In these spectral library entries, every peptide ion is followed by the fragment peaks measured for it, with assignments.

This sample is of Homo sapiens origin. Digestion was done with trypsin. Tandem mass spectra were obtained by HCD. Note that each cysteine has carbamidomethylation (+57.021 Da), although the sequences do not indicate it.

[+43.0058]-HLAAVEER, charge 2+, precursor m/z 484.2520
110.072 46 imm(H)
112.087 2 imm(R-NH3)
115.087 2
116.071 2
127.087 1
129.103 6
130.087 2
131.082 19
136.051 2
136.076 2
138.066 3
143.118 12 int. AV-CO
147.113 2
153.077 35 a1
155.082 1
158.093 5 y1-NH3
159.077 9
164.046 3
171.113 4 int. AV
175.119 26 y1
175.143 4
178.134 3
181.072 48 b1
183.114 1
185.128 1 int. LA
197.129 2
199.181 2
201.124 2 int. VE-CO
206.129 1
223.156 32
229.118 2 int. VE
231.097 1 int. EE-CO
242.150 1 int. AAV
244.166 1
249.135 29
251.151 31
256.166 2 int. LAA
258.146 2
259.094 1 int. EE
266.162 2 a2
269.124 3
272.172 2
275.172 2
277.130 12
287.135 4 y2-NH3
294.156 20 b2
304.160 31 y2
320.172 22
322.189 3
339.202 1
341.219 1
348.167 23
365.193 5 b3
369.152 3
380.157 1
393.223 3
398.169 4
398.657 3
399.165 1
406.204 1
416.177 3 y3-NH3
419.204 9
433.205 10 y3
436.232 3 b4
444.999 1
490.276 2
492.293 2
504.224 4
515.249 1 y4-NH3
518.272 2
519.293 2
532.276 15 y4
572.303 1
586.290 1 y5-NH3
599.293 4
601.277 18
603.311 63 y5
621.335 2
657.321 2 y6-NH3
670.331 3
674.347 100 y6
698.330 10
699.345 3
700.335 1
703.343 1
720.370 2
770.402 2 y7-NH3
787.432 58 y7
791.411 1
796.309 2
861.403 1
878.441 2
900.419 1
Probability: 99%